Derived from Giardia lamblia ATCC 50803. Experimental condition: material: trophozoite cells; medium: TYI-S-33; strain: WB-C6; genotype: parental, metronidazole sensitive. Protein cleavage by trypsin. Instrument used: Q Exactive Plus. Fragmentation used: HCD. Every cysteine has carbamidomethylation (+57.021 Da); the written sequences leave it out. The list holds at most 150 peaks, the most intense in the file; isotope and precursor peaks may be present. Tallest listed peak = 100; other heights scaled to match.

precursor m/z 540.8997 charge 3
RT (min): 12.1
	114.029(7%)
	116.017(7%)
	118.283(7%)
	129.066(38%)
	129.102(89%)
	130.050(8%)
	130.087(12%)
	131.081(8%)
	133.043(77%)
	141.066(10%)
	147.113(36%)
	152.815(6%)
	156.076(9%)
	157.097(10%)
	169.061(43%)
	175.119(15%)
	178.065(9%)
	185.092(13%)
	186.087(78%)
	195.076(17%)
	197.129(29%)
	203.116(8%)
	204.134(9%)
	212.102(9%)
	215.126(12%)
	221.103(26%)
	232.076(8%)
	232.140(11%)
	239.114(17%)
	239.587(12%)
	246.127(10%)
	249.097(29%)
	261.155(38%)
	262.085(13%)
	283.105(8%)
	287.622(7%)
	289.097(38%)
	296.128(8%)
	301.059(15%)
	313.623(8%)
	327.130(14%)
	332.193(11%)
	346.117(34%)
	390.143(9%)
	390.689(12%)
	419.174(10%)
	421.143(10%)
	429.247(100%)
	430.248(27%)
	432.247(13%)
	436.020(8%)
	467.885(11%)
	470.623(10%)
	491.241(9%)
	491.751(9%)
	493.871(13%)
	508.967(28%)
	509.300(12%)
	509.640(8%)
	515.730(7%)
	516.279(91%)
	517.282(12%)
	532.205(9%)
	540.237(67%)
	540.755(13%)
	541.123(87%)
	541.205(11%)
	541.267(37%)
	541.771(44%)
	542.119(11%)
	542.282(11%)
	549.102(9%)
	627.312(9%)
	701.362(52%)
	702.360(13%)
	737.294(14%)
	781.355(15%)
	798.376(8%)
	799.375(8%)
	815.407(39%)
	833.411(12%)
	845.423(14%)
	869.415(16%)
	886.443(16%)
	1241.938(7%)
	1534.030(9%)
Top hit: GQCQTCANGQSPAGGK
Confidence in the match: very strong, 99%
Molecular formula: C61H101N23O25S2 | Order not shown by the fragments: G1-Q2, Q4-C6, G9-Q10
Peak annotations: 429.247 y5 | 516.279 y6 | 129.102 y1-H2O | 186.087 b2 | 133.043 immonium C(cam) | 701.362 y8 | 169.061 b2-NH3 | 815.407 y9 | 289.097 int(QC) | 261.155 y3 | 129.066 int(AG) | 147.113 y1 | 346.117 b3 | 430.248 y5 iso1 | 886.443 y10 | 869.415 y10-NH3 | 702.360 y8 iso1 | 262.085 int(TC) | 185.092 int(SP) | 517.282 y6 iso1 | 130.087 y1-NH3 | 215.126 y5²⁺ | 332.193 y4 | 157.097 int(SP-CO) | 627.312 y7-NH3 | 204.134 y2 | 390.143 int(CQT) | 131.081 y3²⁺ | 232.076 int(CA) | 798.376 y9-NH3